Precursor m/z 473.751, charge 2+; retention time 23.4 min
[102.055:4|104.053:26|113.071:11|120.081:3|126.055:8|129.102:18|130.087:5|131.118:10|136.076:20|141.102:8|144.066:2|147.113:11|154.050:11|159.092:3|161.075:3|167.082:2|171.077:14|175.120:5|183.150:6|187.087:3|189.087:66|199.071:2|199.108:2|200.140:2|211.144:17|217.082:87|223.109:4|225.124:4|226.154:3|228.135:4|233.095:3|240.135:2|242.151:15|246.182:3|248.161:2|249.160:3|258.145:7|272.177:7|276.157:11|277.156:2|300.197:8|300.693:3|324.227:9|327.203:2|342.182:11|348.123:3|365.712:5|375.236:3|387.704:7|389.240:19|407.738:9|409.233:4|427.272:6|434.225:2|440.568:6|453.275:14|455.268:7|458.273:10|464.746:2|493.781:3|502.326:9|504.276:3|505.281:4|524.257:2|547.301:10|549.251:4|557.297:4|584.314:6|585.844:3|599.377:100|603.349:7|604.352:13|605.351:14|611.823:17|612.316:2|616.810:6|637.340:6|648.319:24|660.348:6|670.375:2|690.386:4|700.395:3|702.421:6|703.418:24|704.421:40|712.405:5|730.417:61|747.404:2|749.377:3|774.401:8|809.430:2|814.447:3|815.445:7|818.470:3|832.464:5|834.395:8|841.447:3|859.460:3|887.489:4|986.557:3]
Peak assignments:
y1	147.113
y2	276.157
y3	389.240
y4	502.326
y5	599.377
y6	730.417
y6++	365.712
y7	859.460
b2	217.082
b3	348.123
y1-H2O	129.102
y1-NH3	130.087
y2-H2O	258.145
y6-H2O	712.405
y7-H2O	841.447
b2-H2O	199.071
a2	189.087
precursor-H2O++	464.746
internal PL-CO	183.150
internal PL	211.144
internal PLI	324.227
internal MPL	342.182
internal PLIE	453.275
internal MPLI	455.268
immonium E	102.055
immonium M	104.053
Top candidate: SEMPLIEK (prob. 0.99)
Modifications: none
Monoisotopic mass: 945.4841 Da
Explained intensity: 51%
Taxon: Cellulophaga lytica
Measured neutral mass: 945.487 Da
Order not fixed by the main ion series: none
Another precursor seems to contribute: YSAIVIHLDHPR, charge 3, m/z 474.27; its peaks: y1 175.120, y3 409.233, y4 524.257, y5 637.340, y6 774.401, y7 887.489, y8 986.557

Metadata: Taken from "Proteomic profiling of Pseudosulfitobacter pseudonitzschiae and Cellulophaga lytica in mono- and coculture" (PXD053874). Organisms in this study: Cellulophaga lytica and Pseudosulfitobacter pseudonitzschiae. Experimental condition: material: cells from agar colonies; medium: RMAR agar (1.2% agar). Proteins were digested with trypsin. The instrument in this experiment was Orbitrap Exploris 480; ions were fragmented by HCD.